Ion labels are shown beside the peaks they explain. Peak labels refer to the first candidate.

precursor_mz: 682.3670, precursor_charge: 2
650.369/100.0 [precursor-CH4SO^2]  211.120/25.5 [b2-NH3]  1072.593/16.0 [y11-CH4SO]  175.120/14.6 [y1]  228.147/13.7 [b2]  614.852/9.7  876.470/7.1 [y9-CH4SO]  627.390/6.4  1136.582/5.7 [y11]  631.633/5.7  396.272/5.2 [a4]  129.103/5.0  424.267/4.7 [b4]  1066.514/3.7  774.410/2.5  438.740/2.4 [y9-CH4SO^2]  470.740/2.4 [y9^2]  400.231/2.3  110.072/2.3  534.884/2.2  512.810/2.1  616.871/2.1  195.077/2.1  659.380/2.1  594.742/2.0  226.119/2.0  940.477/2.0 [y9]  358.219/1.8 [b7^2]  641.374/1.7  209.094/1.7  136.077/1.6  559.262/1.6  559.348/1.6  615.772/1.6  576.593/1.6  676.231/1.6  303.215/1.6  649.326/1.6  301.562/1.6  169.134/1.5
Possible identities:
* ARPVPPPAM[Oxidation]NAAR (fairly high)
Modified residues: oxidation on M9
Mass error: +0.3 ppm
Share of listed intensity explained: 74%
Bonds covered: 4 of 12
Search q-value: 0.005
Species: Homo sapiens
Order not fixed by the main ion series: A1-R2, P3-V4, A8-A12

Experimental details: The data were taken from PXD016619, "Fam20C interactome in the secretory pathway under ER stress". Taxon: Homo sapiens. The study asks how the secretory pathway kinase Fam20C acts during ER stress. HepG2 cells expressing FLAG-tagged Fam20C were treated with DMSO or thapsigargin, and Fam20C-interacting proteins were immunoprecipitated and identified by LC-MS/MS. PDI immunoprecipitates were also analysed to map phosphorylation sites. Experimental condition: strain: HepG2; material: cells; genotype: FLAG-tagged Fam20C overexpression; extract: anti-FLAG immunoprecipitation, in-gel digest. The proteins underwent trypsin digestion. The fragmentation method was HCD, and the measurements were made on Q Exactive.